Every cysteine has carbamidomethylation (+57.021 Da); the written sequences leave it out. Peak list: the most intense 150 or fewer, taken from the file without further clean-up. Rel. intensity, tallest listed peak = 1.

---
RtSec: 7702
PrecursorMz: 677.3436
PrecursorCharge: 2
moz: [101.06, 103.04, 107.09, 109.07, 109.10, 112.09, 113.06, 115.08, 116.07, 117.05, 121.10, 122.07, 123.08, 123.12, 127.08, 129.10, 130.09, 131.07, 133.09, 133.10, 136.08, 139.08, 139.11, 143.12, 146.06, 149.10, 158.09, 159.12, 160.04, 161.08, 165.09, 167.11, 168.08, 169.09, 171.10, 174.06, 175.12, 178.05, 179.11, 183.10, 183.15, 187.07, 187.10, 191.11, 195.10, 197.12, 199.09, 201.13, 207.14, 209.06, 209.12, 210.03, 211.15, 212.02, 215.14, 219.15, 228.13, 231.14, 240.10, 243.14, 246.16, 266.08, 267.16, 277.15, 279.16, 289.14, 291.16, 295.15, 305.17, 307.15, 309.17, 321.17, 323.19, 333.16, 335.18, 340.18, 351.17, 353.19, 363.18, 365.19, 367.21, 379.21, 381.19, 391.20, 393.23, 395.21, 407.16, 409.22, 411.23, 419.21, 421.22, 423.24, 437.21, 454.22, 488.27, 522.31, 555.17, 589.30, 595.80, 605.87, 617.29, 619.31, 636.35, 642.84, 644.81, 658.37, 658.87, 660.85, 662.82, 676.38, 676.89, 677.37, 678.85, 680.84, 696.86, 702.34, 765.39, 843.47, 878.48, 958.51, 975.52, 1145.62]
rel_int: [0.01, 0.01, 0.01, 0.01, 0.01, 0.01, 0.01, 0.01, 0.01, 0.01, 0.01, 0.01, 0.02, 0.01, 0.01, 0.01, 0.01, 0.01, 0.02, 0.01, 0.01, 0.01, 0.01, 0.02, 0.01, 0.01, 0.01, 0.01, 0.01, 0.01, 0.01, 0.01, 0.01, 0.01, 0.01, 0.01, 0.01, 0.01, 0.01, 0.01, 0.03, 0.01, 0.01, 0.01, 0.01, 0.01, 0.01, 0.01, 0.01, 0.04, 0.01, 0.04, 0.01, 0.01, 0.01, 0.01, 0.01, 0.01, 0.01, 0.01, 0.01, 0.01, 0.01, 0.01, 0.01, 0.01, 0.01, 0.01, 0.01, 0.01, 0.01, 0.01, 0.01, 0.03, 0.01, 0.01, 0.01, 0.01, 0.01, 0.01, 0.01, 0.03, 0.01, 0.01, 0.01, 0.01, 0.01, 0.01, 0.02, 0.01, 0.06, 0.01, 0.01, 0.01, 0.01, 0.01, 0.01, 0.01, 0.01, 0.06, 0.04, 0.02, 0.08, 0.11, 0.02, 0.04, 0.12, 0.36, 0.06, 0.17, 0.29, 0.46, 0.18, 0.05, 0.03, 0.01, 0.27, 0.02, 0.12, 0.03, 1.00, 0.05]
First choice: ADGIPIENYIAR with a sodium ion in place of a proton (+21.982 Da) (unlocalised) (prob. 0.90)
Organism: Chlamydomonas reinhardtii
Neutral mass: 1352.673 Da
Labelled peaks: y1 +R (175.12) | y2 +A (246.16) | y4 +YI (522.31) | y5 +N (636.35) | y6 +E (765.39) | y7 +I (878.48) | y8 +P (975.52) | y8^2 (488.27) | y10 +GI (1145.62) | b2 +AD(na) (209.06) | b3 +G (266.08) | b6 +IPI (589.30) | y1-17 (158.09) | y5-17 (619.31) | y8-17 (958.51) | IP-28 internal (183.15) | IP internal (211.15) | IE-28 internal (215.14) | IE internal (243.14) | PIE internal (340.18) | NYI internal (391.20) | ENY internal (407.16) | PIENY internal (617.29) | immonium R-17 (112.09) | immonium Y (136.08)

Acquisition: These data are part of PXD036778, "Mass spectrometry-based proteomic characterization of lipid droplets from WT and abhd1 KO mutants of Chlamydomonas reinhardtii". Sample source (organism): Chlamydomonas reinhardtii. The enzyme used for digestion was trypsin. Instrument | Q Exactive HF.